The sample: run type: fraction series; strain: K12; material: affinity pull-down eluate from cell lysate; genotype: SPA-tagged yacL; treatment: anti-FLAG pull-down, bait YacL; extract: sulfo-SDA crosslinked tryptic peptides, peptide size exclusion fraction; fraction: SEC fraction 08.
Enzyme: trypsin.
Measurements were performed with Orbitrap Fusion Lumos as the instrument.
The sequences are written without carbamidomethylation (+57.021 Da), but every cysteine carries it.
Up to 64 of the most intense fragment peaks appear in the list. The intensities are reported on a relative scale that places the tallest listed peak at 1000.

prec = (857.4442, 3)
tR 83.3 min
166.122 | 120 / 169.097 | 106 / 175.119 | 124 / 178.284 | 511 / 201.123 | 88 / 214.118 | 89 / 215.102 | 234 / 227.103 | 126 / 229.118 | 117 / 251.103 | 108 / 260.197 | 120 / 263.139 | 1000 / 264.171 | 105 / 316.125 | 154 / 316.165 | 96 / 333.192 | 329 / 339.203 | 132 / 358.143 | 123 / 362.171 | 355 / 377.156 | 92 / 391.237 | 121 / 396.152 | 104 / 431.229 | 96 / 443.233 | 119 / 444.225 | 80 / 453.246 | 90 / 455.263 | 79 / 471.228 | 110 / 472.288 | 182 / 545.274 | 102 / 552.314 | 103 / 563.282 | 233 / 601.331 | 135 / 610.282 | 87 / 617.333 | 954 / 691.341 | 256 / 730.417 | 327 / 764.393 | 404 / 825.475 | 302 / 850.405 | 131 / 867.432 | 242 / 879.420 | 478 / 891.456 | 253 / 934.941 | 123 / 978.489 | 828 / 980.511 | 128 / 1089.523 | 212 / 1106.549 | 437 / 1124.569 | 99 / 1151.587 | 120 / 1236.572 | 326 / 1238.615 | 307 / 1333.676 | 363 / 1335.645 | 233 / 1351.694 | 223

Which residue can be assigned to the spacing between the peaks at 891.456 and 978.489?
Delta = 87.033; match: serine (S) (residue mass 87.032).

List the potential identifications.
SGGNPLQNVLGSLGGLQSSIQTEWK (confidence 0.99)

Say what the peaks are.
316.125 (b4), 316.165 (y2-NH3), 333.192 (y2), 339.203 (int(PLQ)), 396.152 (b5-NH3), 444.225 (y3-H2O), 453.246 (int(NPLQ)), 455.263 (int(LQNV)), 545.274 (y4-H2O), 552.314 (int(PLQNV)), 563.282 (y4), 691.341 (y5), 850.405 (b9-NH3), 867.432 (b9), 891.456 (y7), 978.489 (y8), 980.511 (b10), 1089.523 (y9-NH3), 1106.549 (y9), 1124.569 (b12), 1333.676 (y12), 1351.694 (b15)

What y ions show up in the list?
y2, y4, y5, y7, y8, y9 and y12.